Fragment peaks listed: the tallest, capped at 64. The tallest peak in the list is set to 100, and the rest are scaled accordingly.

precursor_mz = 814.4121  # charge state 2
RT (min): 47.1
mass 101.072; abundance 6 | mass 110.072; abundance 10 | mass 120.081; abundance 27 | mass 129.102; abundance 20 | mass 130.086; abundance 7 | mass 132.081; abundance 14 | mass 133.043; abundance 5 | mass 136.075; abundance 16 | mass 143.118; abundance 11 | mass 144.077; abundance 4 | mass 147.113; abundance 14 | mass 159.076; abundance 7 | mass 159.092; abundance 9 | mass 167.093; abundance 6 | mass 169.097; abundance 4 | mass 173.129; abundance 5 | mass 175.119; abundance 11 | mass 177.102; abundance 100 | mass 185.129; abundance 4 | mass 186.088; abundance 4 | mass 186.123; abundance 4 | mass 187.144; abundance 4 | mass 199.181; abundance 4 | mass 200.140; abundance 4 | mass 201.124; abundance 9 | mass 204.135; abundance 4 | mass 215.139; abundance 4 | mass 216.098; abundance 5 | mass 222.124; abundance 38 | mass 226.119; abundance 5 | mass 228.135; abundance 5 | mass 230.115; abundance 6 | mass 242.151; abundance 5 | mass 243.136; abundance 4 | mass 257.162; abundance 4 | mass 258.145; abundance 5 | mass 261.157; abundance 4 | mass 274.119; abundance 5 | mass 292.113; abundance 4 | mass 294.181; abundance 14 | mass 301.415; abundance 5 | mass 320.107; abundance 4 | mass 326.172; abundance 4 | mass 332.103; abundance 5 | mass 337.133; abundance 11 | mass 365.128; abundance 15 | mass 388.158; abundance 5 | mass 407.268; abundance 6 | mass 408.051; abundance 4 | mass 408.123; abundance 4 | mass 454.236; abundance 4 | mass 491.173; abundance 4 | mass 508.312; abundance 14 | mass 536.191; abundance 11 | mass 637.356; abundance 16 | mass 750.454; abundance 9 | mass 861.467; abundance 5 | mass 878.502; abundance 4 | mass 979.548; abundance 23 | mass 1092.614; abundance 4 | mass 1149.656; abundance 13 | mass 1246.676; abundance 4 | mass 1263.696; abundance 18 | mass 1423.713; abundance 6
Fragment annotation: 147.113 y1 +K, 294.181 y2 +F, 407.268 y3 +L, 508.312 y4 +T, 637.356 y5 +E, 750.454 y6 +I, 878.502 y7 +Q, 979.548 y8 +T, 1092.614 y9 +L, 1149.656 y10 +G, 1263.696 y11 +N, 1423.713 y12 +C[+57.0215], 365.128 b2 +[+57.0215]-FC[+57.0215], 536.191 b4 +NG, 129.102 y1-H2O, 130.086 y1-NH3, 861.467 y7-NH3, 1246.676 y11-NH3, 177.102 a1, 337.133 a2, 187.144 internal LT-CO, 215.139 internal LT, 230.115 internal TQ, 242.151 internal QI, 243.136 internal IE, 261.157 internal LF, 332.103 internal C[+57.0215]NG, 101.072 Imm-Q, 120.081 Imm-F, 133.043 Imm-C(cam)
ID: [+57.0215]-FC[+57.0215]NGLTQIETLFK (85%)
Explained intensity: 62%
Bonds covered: 12 of 12
Observed mass: 1626.810 Da

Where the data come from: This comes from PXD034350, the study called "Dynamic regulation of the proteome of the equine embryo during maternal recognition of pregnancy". The material is from Equus caballus. Sample details: material: embryo (conceptus). Digested with trypsin. The mass spectrometer used was Q Exactive HF, with HCD as the fragmentation method.